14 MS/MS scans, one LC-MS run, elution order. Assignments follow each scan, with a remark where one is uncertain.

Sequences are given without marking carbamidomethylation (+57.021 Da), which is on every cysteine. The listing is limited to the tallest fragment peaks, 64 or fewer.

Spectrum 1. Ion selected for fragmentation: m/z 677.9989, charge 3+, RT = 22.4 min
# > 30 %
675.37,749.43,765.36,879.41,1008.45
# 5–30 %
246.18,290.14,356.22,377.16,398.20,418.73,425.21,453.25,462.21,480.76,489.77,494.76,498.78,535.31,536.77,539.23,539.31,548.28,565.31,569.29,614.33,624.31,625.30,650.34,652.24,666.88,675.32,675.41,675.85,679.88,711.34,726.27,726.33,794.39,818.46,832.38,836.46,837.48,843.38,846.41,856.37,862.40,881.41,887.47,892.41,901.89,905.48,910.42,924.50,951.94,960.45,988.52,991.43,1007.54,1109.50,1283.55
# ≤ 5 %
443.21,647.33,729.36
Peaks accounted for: 246.18 y_2+, 418.73 b_8++, 453.25 b_9-H2O++, 535.31 y_5+, 548.28 b_5-NH3+, 565.31 b_5+, 650.34 y_6+, 749.43 b_7+, 765.36 y_7+, 818.46 b_8-H2O+, 836.46 b_8+, 843.38 b_16++, 846.41 y_16++, 879.41 y_8+, 901.89 y_17-NH3++, 905.48 b_9-H2O+, 910.42 y_17++, 991.43 y_9-NH3+, 1008.45 y_9+, 1109.50 y_10+, 1283.55 y_12+
Suggested sequence: LVQSHLASSTENDDSTTVK (prob. 0.99)
Molecular formula: C83H138N24O35 | Precursor error: -0.4 ppm | Backbone bonds with an ion: 13 of 18

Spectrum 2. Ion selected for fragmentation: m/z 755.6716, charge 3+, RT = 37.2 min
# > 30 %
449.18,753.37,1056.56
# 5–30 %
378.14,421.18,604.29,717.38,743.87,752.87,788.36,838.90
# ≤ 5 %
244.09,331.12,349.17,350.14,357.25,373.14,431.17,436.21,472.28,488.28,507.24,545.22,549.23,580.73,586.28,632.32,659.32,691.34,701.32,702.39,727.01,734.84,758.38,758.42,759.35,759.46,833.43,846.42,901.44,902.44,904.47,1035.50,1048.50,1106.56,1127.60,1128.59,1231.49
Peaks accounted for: 244.09 b_2+, 759.35 y_15-NH3++, 833.43 y_8+, 904.47 y_9+, 1035.50 y_10+, 1106.56 y_11+
Suggested sequence: ENGASNASDQNAAMADSSVALNK (prob. 0.60)

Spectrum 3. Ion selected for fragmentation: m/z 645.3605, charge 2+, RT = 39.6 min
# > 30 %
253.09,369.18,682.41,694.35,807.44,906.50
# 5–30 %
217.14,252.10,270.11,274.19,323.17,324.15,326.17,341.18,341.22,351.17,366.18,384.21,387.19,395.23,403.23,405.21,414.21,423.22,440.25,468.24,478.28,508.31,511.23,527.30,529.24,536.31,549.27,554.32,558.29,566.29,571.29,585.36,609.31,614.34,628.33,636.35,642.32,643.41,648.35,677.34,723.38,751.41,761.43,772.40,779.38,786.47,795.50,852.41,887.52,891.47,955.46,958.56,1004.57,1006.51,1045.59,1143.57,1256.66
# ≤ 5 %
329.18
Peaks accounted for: 217.14 a_2+, 636.35 prec-H2O++, 786.47 y_7+, 887.52 y_8+, 958.56 y_9+, 1045.59 y_10+
Suggested sequence: LMSATPTLQLSK (prob. 0.90)
Molecular formula: C56H100N14O18S | Precursor error: +0.3 ppm | Backbone bonds with an ion: 4 of 11

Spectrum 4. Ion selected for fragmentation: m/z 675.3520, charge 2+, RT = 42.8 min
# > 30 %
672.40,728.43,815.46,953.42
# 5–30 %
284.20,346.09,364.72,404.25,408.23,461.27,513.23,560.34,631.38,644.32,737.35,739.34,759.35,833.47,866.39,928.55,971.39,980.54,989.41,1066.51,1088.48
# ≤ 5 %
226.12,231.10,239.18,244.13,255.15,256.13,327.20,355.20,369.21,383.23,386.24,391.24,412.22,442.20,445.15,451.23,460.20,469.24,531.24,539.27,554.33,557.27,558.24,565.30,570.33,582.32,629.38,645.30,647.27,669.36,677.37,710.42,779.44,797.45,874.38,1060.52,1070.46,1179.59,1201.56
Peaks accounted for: 284.20 b_3+, 391.24 y_3+, 565.30 y_5+, 737.35 y_7+, 866.39 y_8+, 953.42 y_9+, 1066.51 y_10+, 1179.59 y_11+
Suggested sequence: VALISEGDSSLMK (prob. 0.90)
Molecular formula: C57H100N14O21S | Precursor error: -1.0 ppm | Backbone bonds with an ion: 7 of 12

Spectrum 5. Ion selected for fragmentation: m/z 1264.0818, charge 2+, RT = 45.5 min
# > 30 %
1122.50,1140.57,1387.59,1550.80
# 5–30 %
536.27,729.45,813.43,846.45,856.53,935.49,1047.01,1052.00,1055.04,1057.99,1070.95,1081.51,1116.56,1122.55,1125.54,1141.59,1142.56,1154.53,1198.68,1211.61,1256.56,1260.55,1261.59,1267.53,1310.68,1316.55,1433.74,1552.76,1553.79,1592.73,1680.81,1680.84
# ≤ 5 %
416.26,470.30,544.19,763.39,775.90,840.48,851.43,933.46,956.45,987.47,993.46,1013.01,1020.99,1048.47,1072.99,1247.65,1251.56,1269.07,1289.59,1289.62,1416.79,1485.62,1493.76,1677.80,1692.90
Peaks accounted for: 1047.01 y_19-H2O++, 1122.55 y_10-H2O+, 1140.57 y_10+, 1211.61 y_11+, 1310.68 y_12+, 1316.55 b_12+, 1387.59 b_13+, 1553.79 y_14+
Suggested sequence: SSNQSPNQMNEVAPPPSVEEVMR (prob. 0.60)

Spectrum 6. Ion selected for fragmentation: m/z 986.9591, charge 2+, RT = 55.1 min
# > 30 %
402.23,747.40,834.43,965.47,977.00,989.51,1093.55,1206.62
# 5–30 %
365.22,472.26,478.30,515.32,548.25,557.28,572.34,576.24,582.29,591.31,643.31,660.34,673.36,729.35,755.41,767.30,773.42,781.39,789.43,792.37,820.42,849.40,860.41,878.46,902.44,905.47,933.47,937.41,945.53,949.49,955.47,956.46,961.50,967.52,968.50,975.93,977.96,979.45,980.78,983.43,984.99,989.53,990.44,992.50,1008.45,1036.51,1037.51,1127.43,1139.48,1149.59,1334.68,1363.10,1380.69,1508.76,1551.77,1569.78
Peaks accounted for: 365.22 y_3+, 478.30 y_4+, 747.40 y_7+, 767.30 b_8+, 834.43 y_8+, 849.40 y_17++, 937.41 b_10+, 965.47 y_9+, 977.96 prec-H2O++, 990.44 b_11-H2O+, 1008.45 b_11+, 1036.51 y_10+, 1139.48 b_12+, 1149.59 y_11+, 1206.62 y_12+, 1334.68 y_14+
Suggested sequence: GAFESM(+15.99)GAGLAMSPGDIAFK (prob. 0.99)
Molecular formula: C86H133N21O28S2 | Precursor error: -1.7 ppm | Backbone bonds with an ion: 10 of 19

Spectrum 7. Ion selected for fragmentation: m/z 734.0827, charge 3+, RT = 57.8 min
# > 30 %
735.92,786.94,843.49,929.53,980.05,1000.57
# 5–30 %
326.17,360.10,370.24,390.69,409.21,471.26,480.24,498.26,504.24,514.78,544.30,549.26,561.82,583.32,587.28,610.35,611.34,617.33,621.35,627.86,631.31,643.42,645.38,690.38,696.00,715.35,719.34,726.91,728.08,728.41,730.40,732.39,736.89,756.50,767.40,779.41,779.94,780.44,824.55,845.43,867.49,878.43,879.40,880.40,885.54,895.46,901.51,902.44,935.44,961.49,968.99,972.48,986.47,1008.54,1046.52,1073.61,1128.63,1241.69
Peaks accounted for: 326.17 b_3-NH3+, 471.26 b_9-H2O++, 498.26 b_5-NH3+, 504.24 y_5+, 610.35 b_6-H2O+, 611.34 b_6-NH3+, 617.33 y_6+, 621.35 y_12++, 726.91 b_14-H2O++, 728.08 prec-H2O+++, 728.41 prec-NH3+++, 730.40 y_7+, 735.92 b_14++, 786.94 y_15++, 843.49 y_8+, 929.53 y_18++, 980.05 y_19++, 1128.63 y_11+, 1241.69 y_12+
Suggested sequence: QITTALPPHLADVLIINDAGK (prob. 0.45); else QITTALPPHLADVLILNDAGK (prob. 0.45)
I/L variants: identical fragment masses.

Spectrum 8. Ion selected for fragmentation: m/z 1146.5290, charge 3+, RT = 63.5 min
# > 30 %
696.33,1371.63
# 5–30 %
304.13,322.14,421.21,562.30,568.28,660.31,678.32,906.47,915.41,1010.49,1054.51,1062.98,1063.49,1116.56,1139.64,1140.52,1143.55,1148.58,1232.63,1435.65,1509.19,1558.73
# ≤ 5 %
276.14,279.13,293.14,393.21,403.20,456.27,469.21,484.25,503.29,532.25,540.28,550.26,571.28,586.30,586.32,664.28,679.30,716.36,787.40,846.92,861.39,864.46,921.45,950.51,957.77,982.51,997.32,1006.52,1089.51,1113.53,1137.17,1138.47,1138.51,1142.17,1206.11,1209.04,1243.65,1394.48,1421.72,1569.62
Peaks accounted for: 304.13 b_3-H2O+, 322.14 b_3+, 393.21 a_4+, 403.20 b_4-H2O+, 421.21 b_4+, 456.27 y_7++, 540.28 a_5+, 550.26 b_5-H2O+, 562.30 y_9++, 568.28 b_5+, 678.32 b_6-H2O+, 679.30 b_6-NH3+, 696.33 b_6+, 906.47 b_8+, 1062.98 y_20++, 1140.52 prec-H2O+++, 1209.04 y_22++, 1371.63 y_25++, 1435.65 y_26++, 1509.19 y_27++, 1558.73 y_28++
Suggested sequence: SSFVFQPLDEYPTSSGGGPMDDPDVWRPPTR (prob. 0.90)
Molecular formula: C153H221N39O50S | Precursor error: -0.5 ppm | Backbone bonds with an ion: 9 of 30 | From protein: Katanin p60 ATPase-containing subunit A1 (AAA1, Q9SEX2) | Residues: 99-129

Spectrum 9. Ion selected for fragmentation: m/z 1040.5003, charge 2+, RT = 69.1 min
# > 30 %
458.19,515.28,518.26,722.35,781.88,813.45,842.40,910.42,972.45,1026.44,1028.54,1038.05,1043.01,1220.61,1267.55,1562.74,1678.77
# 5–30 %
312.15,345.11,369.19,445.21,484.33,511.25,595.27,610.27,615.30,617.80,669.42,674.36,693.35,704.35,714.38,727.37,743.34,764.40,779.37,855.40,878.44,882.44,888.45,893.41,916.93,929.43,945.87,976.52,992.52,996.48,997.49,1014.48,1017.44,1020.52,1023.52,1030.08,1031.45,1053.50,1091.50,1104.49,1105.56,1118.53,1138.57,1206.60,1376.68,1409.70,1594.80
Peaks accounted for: 312.15 internal VDP, 518.26 b_5+, 610.27 y_5+, 714.38 b_7+, 781.88 y_13++, 813.45 b_8+, 976.52 b_9+, 1104.49 y_9+, 1267.55 y_10+, 1562.74 y_13+
Suggested sequence: GFVVDPVVYSYLMM(+15.99)GCVK (prob. 0.85); else GFVVDPVVYSYLM(+15.99)MGCVK (prob. 0.05)
The fragments leave the site open.
Molecular formula: C95H146N20O26S3 | Precursor error: -0.9 ppm | Backbone bonds with an ion: 5 of 17

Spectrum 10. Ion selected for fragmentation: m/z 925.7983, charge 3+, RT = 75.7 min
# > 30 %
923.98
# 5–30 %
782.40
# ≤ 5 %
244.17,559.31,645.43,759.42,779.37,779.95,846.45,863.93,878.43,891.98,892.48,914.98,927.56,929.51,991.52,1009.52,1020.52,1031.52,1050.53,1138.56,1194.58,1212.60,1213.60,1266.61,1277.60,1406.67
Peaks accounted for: 244.17 y_2+, 559.31 y_5+, 759.42 y_7+, 782.40 y_14++, 846.45 y_8+, 863.93 y_15++, 991.52 y_9-H2O+, 1009.52 y_9+, 1031.52 b_9-H2O+, 1138.56 y_10+, 1194.58 b_10-H2O+, 1212.60 b_10+, 1213.60 b_10+ isotope, 1266.61 y_11+
Suggested sequence: FLLDTVQTMYPSLQEYSSIVTDPK (prob. 0.90)
Molecular formula: C126H195N27O41S | Precursor error: +0.2 ppm | Backbone bonds with an ion: 9 of 23

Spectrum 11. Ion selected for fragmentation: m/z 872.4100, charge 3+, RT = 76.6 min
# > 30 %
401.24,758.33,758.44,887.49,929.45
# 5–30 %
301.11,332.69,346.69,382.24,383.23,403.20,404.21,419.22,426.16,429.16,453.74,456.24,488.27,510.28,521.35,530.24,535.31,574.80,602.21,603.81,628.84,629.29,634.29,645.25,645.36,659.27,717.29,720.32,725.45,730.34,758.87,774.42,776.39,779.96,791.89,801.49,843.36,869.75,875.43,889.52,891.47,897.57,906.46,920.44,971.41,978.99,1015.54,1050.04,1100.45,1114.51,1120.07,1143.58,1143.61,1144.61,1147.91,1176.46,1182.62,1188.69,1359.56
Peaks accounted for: 628.84 y_11++, 645.36 y_5+, 659.27 b_5+, 730.34 a_6+, 758.33 b_6+, 758.44 y_6+, 887.49 y_7+, 920.44 y_16-H2O++, 929.45 y_16++, 978.99 y_17++, 1015.54 y_8+, 1143.61 y_10+, 1359.56 b_11+
Suggested sequence: LEDDWVPMDEELGAQELEEVIR (prob. 0.90)
Molecular formula: C113H175N27O42S | Precursor error: -1.0 ppm | Backbone bonds with an ion: 8 of 21

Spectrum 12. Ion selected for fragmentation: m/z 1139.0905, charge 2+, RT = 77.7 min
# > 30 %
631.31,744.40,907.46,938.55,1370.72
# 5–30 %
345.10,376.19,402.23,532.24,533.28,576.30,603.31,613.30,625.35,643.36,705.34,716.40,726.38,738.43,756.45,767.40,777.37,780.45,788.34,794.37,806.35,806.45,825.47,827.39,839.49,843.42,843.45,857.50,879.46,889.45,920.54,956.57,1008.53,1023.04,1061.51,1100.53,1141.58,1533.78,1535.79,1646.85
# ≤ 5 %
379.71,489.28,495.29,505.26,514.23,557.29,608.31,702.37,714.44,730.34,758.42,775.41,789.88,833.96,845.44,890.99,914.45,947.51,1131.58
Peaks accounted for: 505.26 y_5+, 514.23 b_5-H2O+, 532.24 b_5+, 576.30 y_6+, 603.31 a_6+, 613.30 b_6-H2O+, 631.31 b_6+, 705.34 y_7+, 716.40 a_7+, 726.38 b_7-H2O+, 744.40 b_7+, 767.40 y_14++, 879.46 a_8+, 889.45 b_8-H2O+, 907.46 b_8+, 914.45 y_9-H2O+, 1023.04 y_19++, 1061.51 y_10+, 1370.72 y_13+, 1533.78 y_14+, 1646.85 y_15+
Suggested sequence: TMLGEVLYPLVEQVEAESAAK (prob. 0.90)
Molecular formula: C101H165N23O34S | Precursor error: +2.4 ppm | Backbone bonds with an ion: 9 of 20

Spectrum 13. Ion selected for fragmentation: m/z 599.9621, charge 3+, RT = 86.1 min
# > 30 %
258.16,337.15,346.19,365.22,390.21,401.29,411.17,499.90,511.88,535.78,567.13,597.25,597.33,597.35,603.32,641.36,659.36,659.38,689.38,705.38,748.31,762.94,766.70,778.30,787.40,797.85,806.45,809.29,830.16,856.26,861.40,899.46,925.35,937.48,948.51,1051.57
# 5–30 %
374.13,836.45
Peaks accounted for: 374.13 b_3-H2O+, 401.29 y_3+, 641.36 y_5-H2O+, 659.38 y_5+, 748.31 b_6+, 806.45 y_6+, 861.40 b_7+, 937.48 y_7+
Suggested sequence: EFDQVEIMFEELLR (prob. 0.90)
Molecular formula: C81H124N18O26S | Precursor error: -0.6 ppm | Backbone bonds with an ion: 5 of 13

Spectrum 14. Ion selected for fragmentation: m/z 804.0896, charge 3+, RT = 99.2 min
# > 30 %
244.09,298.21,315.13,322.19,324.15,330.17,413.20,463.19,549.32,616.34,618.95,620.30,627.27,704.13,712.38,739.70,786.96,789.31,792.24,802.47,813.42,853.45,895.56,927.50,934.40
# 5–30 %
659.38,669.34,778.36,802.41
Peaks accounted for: 244.09 b_2+, 315.13 b_3+, 322.19 y_2+, 549.32 y_5+, 616.34 internal PLYEL, 712.38 y_6+, 813.42 y_7+
Suggested sequence: NEAFFIPLYELFLTYGGIFR (prob. 0.90)
Molecular formula: C120H168N24O29 | Precursor error: +2.5 ppm | Backbone bonds with an ion: 6 of 19 | From protein: Protein LUTEIN DEFICIENT 5, chloroplastic (CYP97A3, Q93VK5) | Residues: 125-144

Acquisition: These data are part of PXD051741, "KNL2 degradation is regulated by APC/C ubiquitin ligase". The sample is from Arabidopsis thaliana. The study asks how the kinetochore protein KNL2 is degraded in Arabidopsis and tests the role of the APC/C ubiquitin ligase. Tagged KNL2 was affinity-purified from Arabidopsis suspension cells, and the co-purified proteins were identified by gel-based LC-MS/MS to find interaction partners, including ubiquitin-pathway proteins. Sample conditions: extract: IgG bead affinity purification, in-gel tryptic digest. The enzyme used for digestion was trypsin. Measurements were performed with maXis as the instrument.